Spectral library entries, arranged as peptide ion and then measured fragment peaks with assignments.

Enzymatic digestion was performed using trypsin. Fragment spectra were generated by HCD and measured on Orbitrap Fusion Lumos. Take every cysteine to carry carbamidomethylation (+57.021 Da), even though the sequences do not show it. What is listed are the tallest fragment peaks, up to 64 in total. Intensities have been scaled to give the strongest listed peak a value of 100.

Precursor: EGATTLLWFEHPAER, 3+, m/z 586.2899
159.091 22 imm. W
167.081 8
169.060 11 b(2)-H2O
173.091 3 internal-AT
175.118 10 y(1)
185.091 11 internal-TT-H2O
187.070 12 b(2)
187.143 15 internal-TL-CO
199.180 10 internal-LL-CO
203.102 4 internal-TT
212.102 9
215.138 17 internal-TL
227.174 4 internal-LL
240.097 5 b(3)-H2O
256.128 4
258.107 5 b(3)
267.108 5 internal-EH
272.174 10 internal-LW-CO
289.132 3
295.139 6
298.175 14 internal-TTL-H2O
300.170 16 internal-LW
305.158 16 y(5)^2
313.149 8
316.186 4 internal-TTL
323.134 15
328.222 7 internal-TLL
334.154 6 internal-WF
341.144 13 b(4)-H2O
360.673 4 y(6)-H2O^2
375.197 5 y(3)
380.155 9
396.187 4
406.171 50
413.253 3 internal-LLW
414.176 7 internal-FEH
424.181 36
442.192 5 b(5)-H2O
443.212 27 y(7)^2
447.237 3 internal-LWF
455.223 5 y(4)-NH3
463.195 4 internal-WFE
472.250 95 y(4)
488.584 7
491.259 4
519.253 4
527.739 36 y(8)-NH3^2
536.252 60 y(8)^2
555.276 4 b(6)-H2O
568.280 4
568.614 6
592.794 39 y(9)^2
600.254 5 internal-WFEH
609.308 63 y(5)
632.336 3
649.335 18 y(10)^2
699.858 8 y(11)^2
713.337 4
720.340 4 y(6)-H2O
738.350 54 y(6)
868.393 3 y(7)-NH3
885.416 100 y(7)
1071.494 66 y(8)
1184.578 21 y(9)
Confidence: 0.99

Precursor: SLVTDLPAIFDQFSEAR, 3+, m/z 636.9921
169.096 15 internal-PA
172.929 7
173.127 74 a(2)
173.716 8
175.118 25 y(1)
181.600 14
199.179 71
201.122 48 b(2)
214.378 8
215.137 34
225.195 12
225.517 9
227.174 20
231.075 9
240.132 11
243.132 38
246.154 22 y(2)
249.158 27
262.102 10
263.101 12 internal-FD
265.117 28
282.180 20 b(3)-H2O
293.111 16
298.138 13 internal-VTD-H2O
316.149 19 internal-VTD
349.976 8
375.196 13 y(3)
406.194 15
462.227 44 y(4)
489.293 13
498.254 13 b(5)-H2O
516.260 12 b(5)
517.306 11
555.843 9
605.383 10
609.295 73 y(5)
629.347 19 b(6)
677.311 17
695.453 10
719.340 11 y(6)-H2O
720.321 22 y(6)-NH3
737.352 65 y(6)
797.436 17 b(8)
802.876 18
852.378 58 y(7)
867.399 10
910.523 11 b(9)
946.272 9
999.445 100 y(8)
1024.441 13
1026.952 15
1090.993 15
1112.525 26 y(9)
1161.141 12
1183.563 12 y(10)
1184.556 16 y(10) M+1
1280.617 34 y(11)
1401.323 11
1527.034 13
Confidence: 0.99

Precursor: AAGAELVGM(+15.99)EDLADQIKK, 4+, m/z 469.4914
157.132 20
175.118 23
188.036 12
200.102 26 b(3)
201.086 13 internal-AE
201.122 19
205.063 35 internal-GM(+15.99)
215.137 12 internal-EL-CO
217.081 12
226.118 14
234.143 19
235.106 29
242.185 14 internal-IK
243.132 15 internal-EL
243.144 18 a(4)
244.091 16 internal-DQ
258.107 28 internal-GAE
260.195 12
262.149 23
270.107 11
271.139 21 b(4)
275.206 43 y(2)
300.153 16 internal-DLA
311.133 16
315.128 12 internal-ADQ
329.143 27 internal-AGAE
334.104 15 internal-GM(+15.99)E
355.160 18
371.190 11 internal-GAEL
372.186 19 a(5)
382.172 16 b(5)-H2O
392.110 16 internal-M(+15.99)ED
400.180 32 b(5)
400.545 11
418.238 21
424.217 21
428.212 22 internal-LADQ
442.226 18
442.273 14
449.132 12 internal-GM(+15.99)ED
485.269 32 a(6)
498.216 13
499.322 18 y(4)-NH3
500.281 12
513.263 32 b(6)
516.348 30 y(4)
521.280 19 y(9)-H2O^2
530.285 16 y(9)^2
543.240 15
561.279 14
600.313 69 y(11)-CH4SO^2
609.307 13
631.373 43 y(5)
632.309 29 y(11)^2
649.848 21 y(12)-CH4SO^2
681.846 22 y(12)^2
693.327 12
702.410 100 y(6)
767.354 12
815.492 49 y(7)
930.518 63 y(8)
1041.549 20 y(9)-H2O
1059.561 66 y(9)
1199.615 17 y(11)-CH4SO
Confidence: 0.99

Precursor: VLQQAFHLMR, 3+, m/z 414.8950
112.086 7 imm. R-NH3
120.080 26 imm. F
126.432 8
129.065 18
129.101 31
130.086 9
131.117 13
136.075 22
143.117 25
146.092 9
147.111 16
150.841 8
158.092 7 y(1)-NH3
166.873 8
171.112 12
175.118 57 y(1)
178.695 9
179.080 11
181.612 16
183.148 27
185.164 81 a(2)
211.143 15
213.158 16 b(2)
217.135 14
225.122 14
238.450 9
239.112 17
240.096 45
242.149 24 internal-LQ
244.165 13
251.149 20 internal-HL
268.164 13
278.654 57 y(4)^2
285.134 13 internal-FH
285.151 10
289.131 21 y(2)-NH3
294.180 18
306.158 37 y(2)
311.133 19
312.190 12
322.658 11
331.996 12
351.101 9
376.064 11
391.236 9
402.215 9 y(3)-NH3
419.241 70 y(3)
442.728 10
443.222 30 y(7)-NH3^2
457.243 10
471.551 10
498.245 20
506.758 46
524.313 11
539.275 10 y(4)-NH3
542.328 22
556.300 87 y(4)
588.840 10
703.367 52 y(5)
740.362 11
774.403 100 y(6)
902.460 40 y(7)
971.575 12
1118.496 13
Confidence: 0.99

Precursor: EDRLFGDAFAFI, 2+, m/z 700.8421
129.101 4
132.101 5 y(1)
136.075 5
136.821 2
162.170 2
175.117 4
181.137 2
191.116 18 internal-AF-CO
199.179 7
211.143 3
219.111 12 internal-AF
221.469 2
227.174 3
233.163 6
238.388 2
243.106 5
243.132 4
244.091 5 internal-GDA
249.158 4
261.159 3 y(2)-H2O
279.168 55 y(2)
286.173 3
290.147 3 internal-AFA
314.170 3
344.161 3
344.469 3
416.213 4
438.712 7
452.708 9 b(8)^2
456.290 31
468.213 3
503.241 3
503.733 5
512.246 6
514.255 3 b(4)
526.243 4 b(9)^2
570.282 3
596.452 3
661.325 6 b(5)
732.361 3
815.370 3 b(7)-H2O
833.373 41 b(7)
869.375 3
886.395 7 b(8)-H2O
904.410 66 b(8)
975.452 3
993.474 4
1023.481 19 a(9)
1033.464 5 b(9)-H2O
1050.484 4
1051.477 44 b(9)
1094.518 61 a(10)
1104.499 6 b(10)-H2O
1122.513 100 b(10)
1241.589 11 a(11)
1269.581 12 b(11)
Confidence: 0.99